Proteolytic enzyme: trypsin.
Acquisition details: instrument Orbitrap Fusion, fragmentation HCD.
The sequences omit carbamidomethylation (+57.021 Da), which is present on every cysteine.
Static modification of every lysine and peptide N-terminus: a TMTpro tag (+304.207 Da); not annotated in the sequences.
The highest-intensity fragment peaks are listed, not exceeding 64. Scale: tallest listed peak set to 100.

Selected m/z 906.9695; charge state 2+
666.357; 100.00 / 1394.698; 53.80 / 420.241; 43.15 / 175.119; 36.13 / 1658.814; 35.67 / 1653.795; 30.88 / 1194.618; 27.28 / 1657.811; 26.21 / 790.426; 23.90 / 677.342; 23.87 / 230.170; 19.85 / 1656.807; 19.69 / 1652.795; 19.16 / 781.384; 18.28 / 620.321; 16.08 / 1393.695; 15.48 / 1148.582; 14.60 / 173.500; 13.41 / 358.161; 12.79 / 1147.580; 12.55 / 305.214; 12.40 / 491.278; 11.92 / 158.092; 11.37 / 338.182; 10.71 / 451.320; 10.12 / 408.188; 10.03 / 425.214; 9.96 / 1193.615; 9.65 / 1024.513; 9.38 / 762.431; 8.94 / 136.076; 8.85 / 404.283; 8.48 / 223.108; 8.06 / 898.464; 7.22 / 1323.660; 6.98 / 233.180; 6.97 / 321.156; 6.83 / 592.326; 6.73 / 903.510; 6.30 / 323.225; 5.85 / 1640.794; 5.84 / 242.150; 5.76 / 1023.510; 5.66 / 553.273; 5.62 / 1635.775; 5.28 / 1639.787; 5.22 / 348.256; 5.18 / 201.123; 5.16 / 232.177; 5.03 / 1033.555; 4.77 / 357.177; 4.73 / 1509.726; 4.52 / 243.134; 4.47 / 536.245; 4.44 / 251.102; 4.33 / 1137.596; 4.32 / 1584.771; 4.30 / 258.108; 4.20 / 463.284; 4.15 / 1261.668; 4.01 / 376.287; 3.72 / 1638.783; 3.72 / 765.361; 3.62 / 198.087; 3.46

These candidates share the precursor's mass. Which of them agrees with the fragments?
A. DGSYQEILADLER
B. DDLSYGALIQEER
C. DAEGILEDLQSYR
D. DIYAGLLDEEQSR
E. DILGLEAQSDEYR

Option C.

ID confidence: 99%
Fragment assignments: 175.12 [y1 +R]; 338.18 [y2 +Y]; 425.21 [y3 +S]; 553.27 [y4 +Q]; 666.36 [y5 +L]; 781.38 [y6 +D]; 1023.51 [y8 +LE]; 1193.62 [y10 +GI]; 1393.70 [y12 +AE]; 420.24 [b1 +D]; 491.28 [b2 +A]; 620.32 [b3 +E]; 677.34 [b4 +G]; 790.43 [b5 +I]; 903.51 [b6 +L]; 1147.58 [b8 +ED]; 158.09 [y1-17]; 321.16 [y2-17]; 408.19 [y3-17]; 536.25 [y4-17]; 463.28 [a2]; 592.33 [a3]; 762.43 [a5]; 223.11 [internal SY-28]; 242.15 [internal LQ]; 243.13 [internal LE]; 251.10 [internal SY]; 258.11 [internal AEG]; 357.18 [internal DLQ]; 358.16 [internal LED]; 136.08 [Imm-Y]; 305.21 [cleaved tag]; 1148.58 [b8 13C]